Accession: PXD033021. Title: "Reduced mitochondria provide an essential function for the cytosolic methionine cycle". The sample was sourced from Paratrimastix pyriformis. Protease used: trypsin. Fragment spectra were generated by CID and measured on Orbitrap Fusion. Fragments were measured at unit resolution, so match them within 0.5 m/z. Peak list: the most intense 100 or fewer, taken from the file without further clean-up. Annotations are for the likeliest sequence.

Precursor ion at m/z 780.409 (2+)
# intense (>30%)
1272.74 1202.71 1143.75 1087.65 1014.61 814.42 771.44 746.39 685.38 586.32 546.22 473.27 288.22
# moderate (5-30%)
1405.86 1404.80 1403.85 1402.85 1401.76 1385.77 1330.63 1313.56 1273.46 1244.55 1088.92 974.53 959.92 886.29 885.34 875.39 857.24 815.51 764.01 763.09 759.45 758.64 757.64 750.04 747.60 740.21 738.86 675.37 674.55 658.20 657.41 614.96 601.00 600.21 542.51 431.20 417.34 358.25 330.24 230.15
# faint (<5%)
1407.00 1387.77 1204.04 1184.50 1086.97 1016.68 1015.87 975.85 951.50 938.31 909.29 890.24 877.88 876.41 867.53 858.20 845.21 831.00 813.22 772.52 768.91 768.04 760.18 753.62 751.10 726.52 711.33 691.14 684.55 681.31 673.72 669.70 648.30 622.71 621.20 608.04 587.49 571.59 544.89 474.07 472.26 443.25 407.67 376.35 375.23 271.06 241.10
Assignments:
288.22,y2
417.34,y3
546.22,y4
746.39,y6
875.39,y7
974.53,y8
1087.65,y9
1202.71,y10
358.25,b1
473.27,b2
586.32,b3
685.38,b4
814.42,b5
885.34,b6
1014.61,b7
1143.75,b8
1272.74,b9
1385.77,b10
1184.50,y10-H2O
867.53,b6-H2O
330.24,a1
771.44,precursor-H2O++
474.07,b2 13C
587.49,b3 13C
815.51,b5 13C
876.41,y7 13C
886.29,b6 13C
Top hit: [TMT6plex]-QDLVEAEEELR
How sure: 0.99
Explained intensity: 65%
Backbone bonds with an ion: 10 of 10
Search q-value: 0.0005
From protein: WASH complex subunit 5 (PAPYR_7328, A0ABQ8UDC0)
Position in protein: 74-84
Protein's organism: Paratrimastix pyriformis
Stretches of unproven order: none